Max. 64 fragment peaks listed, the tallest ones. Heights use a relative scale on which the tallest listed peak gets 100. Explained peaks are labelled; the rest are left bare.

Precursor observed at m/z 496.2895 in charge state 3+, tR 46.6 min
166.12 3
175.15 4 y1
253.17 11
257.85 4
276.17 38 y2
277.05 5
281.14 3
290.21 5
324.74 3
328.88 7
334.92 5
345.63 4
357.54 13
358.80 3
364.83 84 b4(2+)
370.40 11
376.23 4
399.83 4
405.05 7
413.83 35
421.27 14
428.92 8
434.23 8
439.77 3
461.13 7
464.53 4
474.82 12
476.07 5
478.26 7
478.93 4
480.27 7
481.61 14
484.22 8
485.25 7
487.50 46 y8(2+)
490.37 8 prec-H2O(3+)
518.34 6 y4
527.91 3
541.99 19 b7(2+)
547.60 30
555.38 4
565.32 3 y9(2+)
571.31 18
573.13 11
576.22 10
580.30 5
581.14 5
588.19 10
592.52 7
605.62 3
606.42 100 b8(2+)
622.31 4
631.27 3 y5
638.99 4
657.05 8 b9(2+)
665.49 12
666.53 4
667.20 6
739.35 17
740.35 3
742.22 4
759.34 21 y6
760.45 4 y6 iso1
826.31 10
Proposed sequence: (+229.16)-QRVDQILETR (confident)
Modifications: a TMT 6/10/11-plex tag on the N-terminus; Monoisotopic mass: 1485.8466 Da; Precursor mass error: +0.0 ppm; Intensity explained: 46%; Cleavages seen: 8 of 9; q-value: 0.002; Protein's organism: Homo sapiens; Neutral mass: 1485.847 Da

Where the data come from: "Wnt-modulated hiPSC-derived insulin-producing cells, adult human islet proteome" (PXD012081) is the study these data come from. organism=Homo sapiens. Cleaved with trypsin. Fragmentation was carried out by CID, with Orbitrap Fusion as the instrument. MS2 resolution: low (0.5 m/z tolerance).